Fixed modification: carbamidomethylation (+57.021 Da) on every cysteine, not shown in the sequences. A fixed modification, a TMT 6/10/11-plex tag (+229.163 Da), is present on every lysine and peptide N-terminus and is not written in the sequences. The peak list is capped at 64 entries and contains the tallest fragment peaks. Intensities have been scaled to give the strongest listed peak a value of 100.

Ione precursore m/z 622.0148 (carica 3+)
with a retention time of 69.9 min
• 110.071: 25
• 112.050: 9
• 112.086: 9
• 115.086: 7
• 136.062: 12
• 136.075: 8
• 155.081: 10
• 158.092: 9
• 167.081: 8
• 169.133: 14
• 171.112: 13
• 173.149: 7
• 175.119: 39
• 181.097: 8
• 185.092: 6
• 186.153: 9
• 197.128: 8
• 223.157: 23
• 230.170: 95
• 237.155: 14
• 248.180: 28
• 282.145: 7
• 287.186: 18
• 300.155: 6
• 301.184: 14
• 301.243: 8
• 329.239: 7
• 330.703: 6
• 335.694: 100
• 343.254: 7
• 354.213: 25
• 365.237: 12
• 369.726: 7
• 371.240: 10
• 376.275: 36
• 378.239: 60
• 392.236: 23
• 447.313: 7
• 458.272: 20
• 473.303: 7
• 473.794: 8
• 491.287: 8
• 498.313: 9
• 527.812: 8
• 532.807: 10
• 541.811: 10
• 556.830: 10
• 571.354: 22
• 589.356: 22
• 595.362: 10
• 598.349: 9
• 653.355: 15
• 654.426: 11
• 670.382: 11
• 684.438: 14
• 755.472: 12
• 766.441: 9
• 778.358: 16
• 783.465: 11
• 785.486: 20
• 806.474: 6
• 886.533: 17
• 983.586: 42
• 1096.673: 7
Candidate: RSQS[Phospho]LPTTLLSPVR
Est. probability: 0.99
Modified residues: phosphorylation on S4 | Monoisotopic mass: 1863.0182 Da | Error: +2.3 ppm | Matched intensity: 57% | Backbone bonds with an ion: 11 of 13 | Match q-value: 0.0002 | Source protein: Protein ITPRID2 (ITPRID2, P28290) | Species: Homo sapiens | Observed mass: 1863.023 Da | Stretches of unproven order: R1-S2, P12-V13
Fragment assignments: 112.09 is imm R-NH3 | 158.09 is y1-NH3 | 167.08 is SP-H2O internal | 169.13 is PV-CO internal | 175.12 is y1 | 185.09 is SP internal | 197.13 is PV internal | 230.17 is intact tag | 237.16 is b2++ | 282.15 is PTT-H2O internal | 300.16 is PTT internal | 301.18 is b3++ | 335.69 is b4-H3PO4++ | 354.21 is y3-NH3 | 371.24 is y3 | 392.24 is b5-H3PO4++ | 458.27 is y4 | 473.30 is b2 | 491.29 is b7-H3PO4++ | 541.81 is b8-H3PO4++ | 571.35 is y5 | 589.36 is prec-H3PO4+++ | 598.35 is b9-H3PO4++ | 670.38 is b4-H3PO4 | 684.44 is y6 | 783.47 is b5-H3PO4 | 785.49 is y7 | 886.53 is y8 | 983.59 is y9 | 1096.67 is y10

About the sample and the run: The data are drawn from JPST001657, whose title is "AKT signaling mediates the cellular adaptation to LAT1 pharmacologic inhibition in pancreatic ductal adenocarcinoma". The sample analysed here came from Homo sapiens. Protease: trypsin. Source instrument: Q Exactive.